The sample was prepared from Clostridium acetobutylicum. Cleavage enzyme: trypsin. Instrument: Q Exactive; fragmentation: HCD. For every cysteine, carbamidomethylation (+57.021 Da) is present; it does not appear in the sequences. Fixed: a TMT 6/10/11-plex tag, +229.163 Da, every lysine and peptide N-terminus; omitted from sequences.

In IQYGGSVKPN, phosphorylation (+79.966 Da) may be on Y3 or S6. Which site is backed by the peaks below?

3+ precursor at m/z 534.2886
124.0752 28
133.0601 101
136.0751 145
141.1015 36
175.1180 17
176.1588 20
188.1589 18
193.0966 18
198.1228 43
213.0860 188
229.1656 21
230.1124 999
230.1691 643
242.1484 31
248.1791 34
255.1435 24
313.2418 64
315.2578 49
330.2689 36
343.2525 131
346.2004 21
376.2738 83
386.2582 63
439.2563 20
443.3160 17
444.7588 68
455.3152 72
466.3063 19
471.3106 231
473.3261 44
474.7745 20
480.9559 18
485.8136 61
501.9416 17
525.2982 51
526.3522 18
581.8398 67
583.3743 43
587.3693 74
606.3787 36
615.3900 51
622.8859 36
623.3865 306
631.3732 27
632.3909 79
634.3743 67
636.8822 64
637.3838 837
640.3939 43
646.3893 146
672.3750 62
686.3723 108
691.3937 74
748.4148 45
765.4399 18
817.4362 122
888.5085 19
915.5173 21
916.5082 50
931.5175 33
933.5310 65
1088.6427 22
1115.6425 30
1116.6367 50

On the basis of b(3) at 634.3743, b(4) at 691.3937 and b(5) at 748.4148, the site that fits is S6, not Y3. Site: S6. Peptide: IQYGGS(+79.97)VKPN.

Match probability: 99%
Annotation: 133.0601 y(1) | 136.0751 Imm-Y | 213.0860 y(2)-NH3 | 230.1124 y(2) | 230.1691 tag ion | 315.2578 a(1) | 343.2525 b(1) | 443.3160 a(2) | 455.3152 int KP | 471.3106 b(2) | 587.3693 y(3) | 606.3787 a(3) | 634.3743 b(3) | 637.3838 b(8)-H3PO4^2+ | 686.3723 b(8)^2+ | 691.3937 b(4) | 748.4148 b(5) | 817.4362 b(6)-H3PO4 | 916.5082 b(7)-H3PO4